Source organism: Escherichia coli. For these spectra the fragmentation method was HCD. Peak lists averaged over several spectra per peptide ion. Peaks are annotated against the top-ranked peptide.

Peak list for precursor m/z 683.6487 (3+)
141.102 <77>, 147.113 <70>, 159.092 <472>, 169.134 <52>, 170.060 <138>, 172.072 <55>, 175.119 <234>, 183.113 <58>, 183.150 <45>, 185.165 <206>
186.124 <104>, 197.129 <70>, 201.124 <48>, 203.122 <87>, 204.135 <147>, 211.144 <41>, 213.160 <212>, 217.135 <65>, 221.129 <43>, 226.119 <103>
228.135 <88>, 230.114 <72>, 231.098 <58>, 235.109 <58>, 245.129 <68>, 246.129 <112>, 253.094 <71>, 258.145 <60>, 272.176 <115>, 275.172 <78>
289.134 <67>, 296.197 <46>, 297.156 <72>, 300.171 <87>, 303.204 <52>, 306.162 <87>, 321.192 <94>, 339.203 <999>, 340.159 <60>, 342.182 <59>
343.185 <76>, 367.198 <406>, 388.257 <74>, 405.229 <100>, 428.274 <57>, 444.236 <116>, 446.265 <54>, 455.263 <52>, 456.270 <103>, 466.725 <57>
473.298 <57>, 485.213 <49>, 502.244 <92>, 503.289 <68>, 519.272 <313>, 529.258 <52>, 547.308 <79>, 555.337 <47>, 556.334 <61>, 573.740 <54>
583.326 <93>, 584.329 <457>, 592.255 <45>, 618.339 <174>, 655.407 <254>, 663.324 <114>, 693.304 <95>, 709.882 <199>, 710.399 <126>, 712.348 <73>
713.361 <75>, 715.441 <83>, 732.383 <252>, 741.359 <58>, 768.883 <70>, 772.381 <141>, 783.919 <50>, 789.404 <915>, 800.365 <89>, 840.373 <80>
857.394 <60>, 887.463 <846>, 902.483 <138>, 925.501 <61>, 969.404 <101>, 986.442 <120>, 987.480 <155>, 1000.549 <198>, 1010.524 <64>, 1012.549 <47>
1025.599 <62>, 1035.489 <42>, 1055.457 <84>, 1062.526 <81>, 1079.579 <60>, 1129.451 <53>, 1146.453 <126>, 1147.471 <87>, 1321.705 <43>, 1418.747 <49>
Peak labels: 159.092 is imm W, 175.119 is y1, 203.122 is y3(2+), 289.134 is y2-17, 306.162 is y2, 405.229 is y3, 502.244 is y4-17, 519.272 is y4, 573.740 is b9(2+), 618.339 is y5, 857.394 is b7, 986.442 is b8
Peptide: WGIDHTFEC(+57.02)IGN(+0.98)VNVMR [99%]
Chemical formula: C89H133N25O27S2 | Theoretical neutral mass: 2047.9244 Da | Intensity explained: 15% | Bond coverage: 8 of 16 | Stretches of unproven order: W1-F7, I10-N12